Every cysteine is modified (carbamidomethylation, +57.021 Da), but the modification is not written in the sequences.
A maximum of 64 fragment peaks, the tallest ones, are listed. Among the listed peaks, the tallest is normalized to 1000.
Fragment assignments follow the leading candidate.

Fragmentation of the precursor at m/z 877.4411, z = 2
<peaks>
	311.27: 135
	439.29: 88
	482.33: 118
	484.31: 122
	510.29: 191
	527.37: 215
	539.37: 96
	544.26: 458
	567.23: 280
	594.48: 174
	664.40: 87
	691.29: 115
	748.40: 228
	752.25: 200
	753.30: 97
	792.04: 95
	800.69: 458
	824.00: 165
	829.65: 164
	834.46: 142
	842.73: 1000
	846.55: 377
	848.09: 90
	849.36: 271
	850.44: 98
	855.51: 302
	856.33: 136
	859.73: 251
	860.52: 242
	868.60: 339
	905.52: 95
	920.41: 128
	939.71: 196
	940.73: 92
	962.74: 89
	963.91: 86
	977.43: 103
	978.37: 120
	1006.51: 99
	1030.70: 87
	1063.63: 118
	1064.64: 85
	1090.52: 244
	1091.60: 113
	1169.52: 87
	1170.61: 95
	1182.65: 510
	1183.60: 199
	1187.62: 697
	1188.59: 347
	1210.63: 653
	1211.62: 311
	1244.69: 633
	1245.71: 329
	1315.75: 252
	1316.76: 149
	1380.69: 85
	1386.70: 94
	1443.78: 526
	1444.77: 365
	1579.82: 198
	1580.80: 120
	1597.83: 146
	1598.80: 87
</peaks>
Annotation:
m/z 544.26: y_6
m/z 691.29: y_7
m/z 748.40: y_8
m/z 849.36: y_9
m/z 920.41: y_10
m/z 977.43: y_11
m/z 1090.52: y_12
m/z 1187.62: y_13
m/z 594.48: y_13++
m/z 1244.69: y_14
m/z 1315.75: y_15
m/z 1386.70: y_16
m/z 1443.78: y_17
m/z 800.69: y_18++
m/z 311.27: b_3
m/z 439.29: b_5
m/z 510.29: b_6
m/z 567.23: b_7
m/z 664.40: b_8
m/z 834.46: b_10
m/z 905.52: b_11
m/z 1006.51: b_12
m/z 1063.63: b_13
m/z 1210.63: b_14
m/z 1380.69: b_16
m/z 1579.82: b_19
m/z 527.37: y_6-NH3
m/z 1169.52: y_13-H2O
m/z 1170.61: y_13-NH3
m/z 482.33: a_6
m/z 539.37: a_7
m/z 868.60: precursor-H2O++
m/z 850.44: y_9 13C
m/z 1064.64: b_13 13C
m/z 1091.60: y_12 13C
m/z 1188.59: y_13 13C
m/z 1211.62: b_14 13C
m/z 1245.71: y_14 13C
m/z 1316.76: y_15 13C
m/z 1444.77: y_17 13C
m/z 1580.80: b_19 13C
Hits: {"GPRGAAGPP(+15.99)GATGFP(+15.99)GAAGR": "75%"}
Precursor neutral mass: 1752.868 Da

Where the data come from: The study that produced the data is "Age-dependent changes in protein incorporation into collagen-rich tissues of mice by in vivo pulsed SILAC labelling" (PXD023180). Sample species: Mus musculus. Conditions of this sample: treatment: pulsed SILAC heavy lysine diet. The digesting enzyme was trypsin. Frag. method: CID. Expect fragment mass errors of up to 0.5 m/z.